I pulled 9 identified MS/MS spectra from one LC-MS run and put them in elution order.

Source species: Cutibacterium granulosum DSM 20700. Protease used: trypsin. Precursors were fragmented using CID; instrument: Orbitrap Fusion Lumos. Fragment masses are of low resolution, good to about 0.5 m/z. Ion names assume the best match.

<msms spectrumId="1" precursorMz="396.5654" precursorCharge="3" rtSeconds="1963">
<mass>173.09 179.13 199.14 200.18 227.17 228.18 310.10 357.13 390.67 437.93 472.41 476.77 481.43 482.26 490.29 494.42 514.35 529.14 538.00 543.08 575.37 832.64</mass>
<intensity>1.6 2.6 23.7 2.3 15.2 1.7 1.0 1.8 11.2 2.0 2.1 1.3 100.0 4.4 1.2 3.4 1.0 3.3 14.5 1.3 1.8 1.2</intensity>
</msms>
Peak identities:
mz,ion
481.43,y8^2+
538.00,y9^2+
227.17,b2
514.35,b5
472.41,y8-H2O^2+
199.14,a2
390.67,precursor-H2O^3+
Top hit: LLSSLVQHYK
Probability: 99%
PTMs: none | Elemental formula: C55H90N14O15 | Calculated monoisotopic mass: 1186.6710 Da | Source protein: IrrE N-terminal-like domain-containing protein (H641_03737, U1EZS9) | Order not shown by the fragments: S3-L5, V6-K10

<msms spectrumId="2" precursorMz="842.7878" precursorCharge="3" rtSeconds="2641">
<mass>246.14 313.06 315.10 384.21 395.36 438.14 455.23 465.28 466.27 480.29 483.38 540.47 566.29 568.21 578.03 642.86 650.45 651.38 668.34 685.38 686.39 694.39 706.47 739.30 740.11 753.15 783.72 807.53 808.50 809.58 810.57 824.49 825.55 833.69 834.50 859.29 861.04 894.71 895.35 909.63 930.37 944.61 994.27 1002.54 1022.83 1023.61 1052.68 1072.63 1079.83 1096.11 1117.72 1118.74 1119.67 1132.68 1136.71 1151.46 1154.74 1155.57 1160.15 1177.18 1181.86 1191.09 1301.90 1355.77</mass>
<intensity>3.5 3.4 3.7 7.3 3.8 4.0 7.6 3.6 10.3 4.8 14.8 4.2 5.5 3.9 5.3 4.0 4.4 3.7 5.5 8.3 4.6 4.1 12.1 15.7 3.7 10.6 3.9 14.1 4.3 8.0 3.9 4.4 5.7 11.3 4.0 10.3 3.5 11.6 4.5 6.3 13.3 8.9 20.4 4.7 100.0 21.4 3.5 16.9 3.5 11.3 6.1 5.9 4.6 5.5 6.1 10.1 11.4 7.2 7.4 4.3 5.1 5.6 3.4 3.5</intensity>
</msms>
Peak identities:
mz,ion
246.14,y2
753.15,y14^2+
809.58,y15^2+
859.29,y16^2+
894.71,y17^2+
930.37,y18^2+
994.27,y20^2+
1022.83,y21^2+
384.21,b4
483.38,b5
668.34,b8
909.63,b11
1079.83,b13
465.28,b5-H2O
466.27,b5-NH3
650.45,b8-H2O
739.30,b9 or y7-H2O
Top hit: ALAQVGGAAAVIGPHDEVLHSTVSAR
Probability: 90%
PTMs: none | Elemental formula: C109H180N34O35 | Calculated monoisotopic mass: 2525.3350 Da | Source protein: Sensor-like histidine kinase SenX3 (H641_04638, U1GFL4) | Order not shown by the fragments: A1-Q4, G7-A8, P14-S24, A25-R26

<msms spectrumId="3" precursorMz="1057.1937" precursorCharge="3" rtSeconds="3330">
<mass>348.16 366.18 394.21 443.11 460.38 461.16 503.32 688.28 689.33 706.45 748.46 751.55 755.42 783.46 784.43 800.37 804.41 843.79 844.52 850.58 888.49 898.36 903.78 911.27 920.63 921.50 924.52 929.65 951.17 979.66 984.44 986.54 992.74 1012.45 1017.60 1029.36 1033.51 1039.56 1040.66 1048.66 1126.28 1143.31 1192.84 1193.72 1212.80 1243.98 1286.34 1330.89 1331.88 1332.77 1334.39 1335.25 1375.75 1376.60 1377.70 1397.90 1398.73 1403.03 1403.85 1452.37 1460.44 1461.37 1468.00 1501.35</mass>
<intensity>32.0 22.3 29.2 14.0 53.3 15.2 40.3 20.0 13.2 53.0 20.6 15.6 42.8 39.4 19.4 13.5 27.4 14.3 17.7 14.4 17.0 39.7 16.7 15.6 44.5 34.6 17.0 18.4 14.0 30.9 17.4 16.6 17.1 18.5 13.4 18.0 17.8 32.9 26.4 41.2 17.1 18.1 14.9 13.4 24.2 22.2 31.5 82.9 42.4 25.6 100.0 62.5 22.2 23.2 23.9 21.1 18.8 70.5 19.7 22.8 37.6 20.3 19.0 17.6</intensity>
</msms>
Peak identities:
mz,ion
460.38,y3
706.45,y5
920.63,y7
1376.60,y11
951.17,y16^2+
979.66,y17^2+
1029.36,y18^2+
1143.31,y20^2+
1192.84,y21^2+
1334.39,y24^2+
1403.03,y25^2+
1460.44,y26^2+
366.18,b3
503.32,b4
1212.80,b11
1397.90,b13
804.41,y6-NH3
1017.60,y8-H2O
1377.70,y11 13C
1398.73,b13 13C
Top hit: HIDHPGEVVEVGQPVTVEVLDVDMDRER
Probability: 99%
PTMs: none | Elemental formula: C135H217N39O47S | Calculated monoisotopic mass: 3168.5510 Da | Source protein: Small ribosomal subunit protein bS1 (rpsA, U1GH13) | Order not shown by the fragments: H1-I2, P5-E7, V9-E10, P14-V17, E18-D21, V22-D23, M24-D25, R26-R28

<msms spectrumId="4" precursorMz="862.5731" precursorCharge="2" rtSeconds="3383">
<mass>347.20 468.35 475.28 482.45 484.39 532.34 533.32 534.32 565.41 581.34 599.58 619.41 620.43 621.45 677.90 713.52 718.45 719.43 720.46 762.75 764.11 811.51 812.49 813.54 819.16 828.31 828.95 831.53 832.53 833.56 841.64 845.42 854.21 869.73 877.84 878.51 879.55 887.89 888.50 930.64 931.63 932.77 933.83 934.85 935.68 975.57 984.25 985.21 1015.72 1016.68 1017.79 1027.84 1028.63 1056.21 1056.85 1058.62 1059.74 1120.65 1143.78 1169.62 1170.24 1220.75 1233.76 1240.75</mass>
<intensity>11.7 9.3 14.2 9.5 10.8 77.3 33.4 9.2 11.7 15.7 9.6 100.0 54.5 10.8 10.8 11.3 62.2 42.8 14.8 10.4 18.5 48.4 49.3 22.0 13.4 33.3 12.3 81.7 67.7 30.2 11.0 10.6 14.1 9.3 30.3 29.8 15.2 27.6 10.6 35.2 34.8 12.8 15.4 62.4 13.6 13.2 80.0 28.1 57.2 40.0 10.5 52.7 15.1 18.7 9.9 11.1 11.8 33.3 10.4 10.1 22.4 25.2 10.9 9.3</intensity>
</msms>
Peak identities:
mz,ion
484.39,y4
1015.72,y9
1143.78,y10
482.45,b5
581.34,b6
1056.85,b10
1240.75,b12
1016.68,y9 13C
Top hit: VVLLGVKPHLALPVLR
Probability: 90%
PTMs: none | Elemental formula: C83H146N22O17 | Calculated monoisotopic mass: 1723.1236 Da | Order not shown by the fragments: V1-G5, P8-L10, A11-L12, P13-R16

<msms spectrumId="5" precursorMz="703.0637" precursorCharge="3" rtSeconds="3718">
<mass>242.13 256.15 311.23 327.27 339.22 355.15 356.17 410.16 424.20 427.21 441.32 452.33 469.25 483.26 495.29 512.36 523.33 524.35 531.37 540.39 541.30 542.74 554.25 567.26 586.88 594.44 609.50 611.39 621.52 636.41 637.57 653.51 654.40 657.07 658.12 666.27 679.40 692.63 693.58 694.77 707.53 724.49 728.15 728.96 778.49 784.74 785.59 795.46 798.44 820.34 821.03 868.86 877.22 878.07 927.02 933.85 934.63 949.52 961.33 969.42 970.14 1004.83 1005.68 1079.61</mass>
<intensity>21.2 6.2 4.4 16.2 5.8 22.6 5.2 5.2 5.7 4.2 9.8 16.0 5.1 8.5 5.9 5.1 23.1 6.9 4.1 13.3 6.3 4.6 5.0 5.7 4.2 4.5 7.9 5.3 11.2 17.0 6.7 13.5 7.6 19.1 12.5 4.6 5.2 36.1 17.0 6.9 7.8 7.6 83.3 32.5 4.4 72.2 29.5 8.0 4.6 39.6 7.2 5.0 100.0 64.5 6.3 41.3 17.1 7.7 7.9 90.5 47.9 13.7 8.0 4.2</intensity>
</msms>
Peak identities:
mz,ion
621.52,y12^2+
657.07,y13^2+
692.63,y14^2+
728.15,y15^2+
784.74,y16^2+
820.34,y17^2+
877.22,y18^2+
933.85,y19^2+
969.42,y20^2+
1004.83,y21^2+
242.13,b3
355.15,b4
653.51,b7
724.49,b8
795.46,b9
452.33,b5-NH3
636.41,b7-NH3
707.53,b8-NH3
778.49,b9-NH3
441.32,a5
327.27,a4 or b7^2+
523.33,b6-NH3 or y16^3+
540.39,b6 or y4-H2O
356.17,b4 13C
637.57,b7-NH3 13C
Top hit: VAALNALAAAADVAGGVNNIRR
Probability: 90%
PTMs: none | Elemental formula: C89H155N31O28 | Calculated monoisotopic mass: 2106.1658 Da | Source protein: Endoribonuclease L-PSP (H641_04986, U1FCN7) | Order not shown by the fragments: A11-R22

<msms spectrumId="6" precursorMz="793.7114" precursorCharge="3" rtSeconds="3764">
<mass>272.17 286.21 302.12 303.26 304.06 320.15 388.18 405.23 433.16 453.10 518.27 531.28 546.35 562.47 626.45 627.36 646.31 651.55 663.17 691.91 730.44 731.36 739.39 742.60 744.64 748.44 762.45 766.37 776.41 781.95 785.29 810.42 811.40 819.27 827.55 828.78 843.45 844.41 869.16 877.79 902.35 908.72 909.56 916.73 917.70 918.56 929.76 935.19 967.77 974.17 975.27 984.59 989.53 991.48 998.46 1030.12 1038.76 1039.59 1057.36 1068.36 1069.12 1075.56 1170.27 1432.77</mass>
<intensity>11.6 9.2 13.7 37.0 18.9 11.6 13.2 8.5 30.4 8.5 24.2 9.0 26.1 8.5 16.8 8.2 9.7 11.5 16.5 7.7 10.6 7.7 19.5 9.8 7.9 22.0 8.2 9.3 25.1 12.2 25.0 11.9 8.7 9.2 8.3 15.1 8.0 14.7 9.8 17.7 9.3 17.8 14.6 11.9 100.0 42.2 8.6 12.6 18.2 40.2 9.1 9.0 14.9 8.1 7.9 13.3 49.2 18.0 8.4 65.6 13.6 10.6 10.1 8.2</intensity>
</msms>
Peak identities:
mz,ion
748.44,y6
989.53,y8
869.16,y15^2+
917.70,y16^2+
974.17,y17^2+
1068.36,y19^2+
302.12,b3
433.16,b4
546.35,b5
1038.76,b19^2+
286.21,y2-H2O
730.44,y6-H2O
843.45,y7-H2O
844.41,y7-NH3
998.46,b10-H2O
405.23,a4
518.27,a5
Top hit: IMGMLPGMGQMKDQIESIDER
Probability: 90%
PTMs: none | Elemental formula: C98H167N27O33S4 | Calculated monoisotopic mass: 2378.1102 Da | Source protein: Signal recognition particle protein (ffh, U1F8Y4) | Order not shown by the fragments: I1-M2, G7-D13, Q14-I15, E16-D19, E20-R21

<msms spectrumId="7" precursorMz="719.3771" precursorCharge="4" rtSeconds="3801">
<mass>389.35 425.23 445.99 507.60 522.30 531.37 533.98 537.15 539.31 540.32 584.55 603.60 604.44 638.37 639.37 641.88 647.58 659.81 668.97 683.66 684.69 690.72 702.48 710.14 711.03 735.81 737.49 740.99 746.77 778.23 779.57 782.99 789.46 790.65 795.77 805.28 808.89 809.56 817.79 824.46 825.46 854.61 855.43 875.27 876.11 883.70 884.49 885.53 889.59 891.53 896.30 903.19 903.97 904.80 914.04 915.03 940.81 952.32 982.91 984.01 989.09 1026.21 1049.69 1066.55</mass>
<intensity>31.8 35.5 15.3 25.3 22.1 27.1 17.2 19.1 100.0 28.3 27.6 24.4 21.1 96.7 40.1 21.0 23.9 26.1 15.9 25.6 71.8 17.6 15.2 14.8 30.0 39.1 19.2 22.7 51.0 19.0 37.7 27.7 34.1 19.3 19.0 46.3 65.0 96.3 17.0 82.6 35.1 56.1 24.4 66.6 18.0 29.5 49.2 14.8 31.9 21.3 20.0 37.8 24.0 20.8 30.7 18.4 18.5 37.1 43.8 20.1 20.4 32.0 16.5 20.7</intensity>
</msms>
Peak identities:
mz,ion
425.23,y3
539.31,y4
638.37,y5
824.46,y6
1066.55,y8
533.98,y8^2+
584.55,y9^2+
805.28,b15^2+
854.61,b16^2+
1026.21,b19^2+
684.69,b19^3+
779.57,b21^3+
522.30,y4-NH3
889.59,y15^2+ or b8
540.32,y4 13C
825.46,y6 13C
Top hit: HFIAGLLHHAPEITAVTNQWVNSYR
Probability: 99%
PTMs: none | Elemental formula: C132H196N38O35 | Calculated monoisotopic mass: 2873.4725 Da | Order not shown by the fragments: H1-A15, N18-Q19, S23-R25

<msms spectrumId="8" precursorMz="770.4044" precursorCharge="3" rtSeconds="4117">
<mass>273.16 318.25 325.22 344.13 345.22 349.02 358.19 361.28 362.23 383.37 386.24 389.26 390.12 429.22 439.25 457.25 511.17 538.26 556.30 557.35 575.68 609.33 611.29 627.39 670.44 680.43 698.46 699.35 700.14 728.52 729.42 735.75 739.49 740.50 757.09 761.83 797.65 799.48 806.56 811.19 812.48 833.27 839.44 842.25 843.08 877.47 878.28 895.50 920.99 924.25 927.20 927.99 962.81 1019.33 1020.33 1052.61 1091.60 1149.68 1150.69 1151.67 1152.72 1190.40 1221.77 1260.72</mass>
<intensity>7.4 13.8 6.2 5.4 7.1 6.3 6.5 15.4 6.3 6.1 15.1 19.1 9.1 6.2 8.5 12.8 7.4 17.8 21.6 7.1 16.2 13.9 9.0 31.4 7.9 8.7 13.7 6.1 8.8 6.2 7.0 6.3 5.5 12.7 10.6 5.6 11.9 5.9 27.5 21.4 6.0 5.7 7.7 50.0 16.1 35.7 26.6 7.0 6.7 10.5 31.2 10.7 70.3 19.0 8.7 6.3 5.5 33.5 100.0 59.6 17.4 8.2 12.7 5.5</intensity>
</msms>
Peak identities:
mz,ion
700.14,y13^2+
757.09,y14^2+
806.56,y15^2+
842.25,y16^2+
877.47,y17^2+
927.20,y18^2+
962.81,y19^2+
1019.33,y20^2+
273.16,b4
386.24,b5
457.25,b6
556.30,b7
698.46,b9
439.25,b6-H2O
609.33,b8-H2O
680.43,b9-H2O
670.44,a9
538.26,y15^3+ or b7-H2O
627.39,b8 or b15^2+
797.65,y15-H2O^2+ or b10
557.35,b7 13C
699.35,b9 13C
Top hit: GGSAIAVAAVNAIASTAELTNDHR
Probability: 90%
PTMs: none | Elemental formula: C96H161N31O35 | Calculated monoisotopic mass: 2308.1771 Da | Source protein: Precorrin-8X methylmutase (cobH, U1F8L2) | Order not shown by the fragments: G1-A4, A12-R24

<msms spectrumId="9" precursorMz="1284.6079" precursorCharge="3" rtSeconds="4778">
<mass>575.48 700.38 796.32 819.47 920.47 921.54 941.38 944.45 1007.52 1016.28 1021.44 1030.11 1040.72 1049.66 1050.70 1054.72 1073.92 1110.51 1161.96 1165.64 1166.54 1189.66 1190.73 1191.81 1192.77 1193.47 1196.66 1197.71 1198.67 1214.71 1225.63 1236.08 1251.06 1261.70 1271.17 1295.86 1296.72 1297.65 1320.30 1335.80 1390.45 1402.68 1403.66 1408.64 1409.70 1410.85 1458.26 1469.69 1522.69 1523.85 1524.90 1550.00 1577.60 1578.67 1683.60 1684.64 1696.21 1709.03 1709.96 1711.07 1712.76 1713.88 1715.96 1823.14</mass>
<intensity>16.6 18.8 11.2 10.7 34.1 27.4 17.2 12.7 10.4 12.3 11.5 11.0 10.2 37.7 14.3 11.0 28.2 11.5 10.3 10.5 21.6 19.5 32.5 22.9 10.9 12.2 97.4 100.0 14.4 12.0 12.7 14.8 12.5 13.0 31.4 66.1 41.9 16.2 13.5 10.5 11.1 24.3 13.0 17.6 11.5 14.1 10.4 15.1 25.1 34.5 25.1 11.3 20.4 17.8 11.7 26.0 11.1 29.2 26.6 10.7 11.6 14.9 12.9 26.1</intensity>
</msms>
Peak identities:
mz,ion
575.48,y5
819.47,y7
920.47,y8
1049.66,y9
1196.66,y10
1295.86,y11
1408.64,y12
1522.69,y13
1709.03,y14
1577.60,y27^2+
1683.60,y29^2+
1190.73,y31^3+
1110.51,b12
1225.63,b13
1469.69,b15
1016.28,b19^2+
1165.64,b21^2+
1696.21,b30^2+
796.32,b9-NH3
1021.44,b11-H2O
1050.70,y9 13C
1296.72,y11 13C
1409.70,y12 13C
1709.96,y14 13C
Top hit: GPQFGPDGGPEADEDRYLEIWNLVFETEDLSTVR
Probability: 90%
PTMs: none | Elemental formula: C171H251N43O59 | Calculated monoisotopic mass: 3850.7962 Da | Source protein: Alanine--tRNA ligase (alaS, U1F2J0) | Order not shown by the fragments: G1-Q3, F4-G5, P6-D7, G8-A12, E14-D15, R16-E19, E28-D29, S31-R34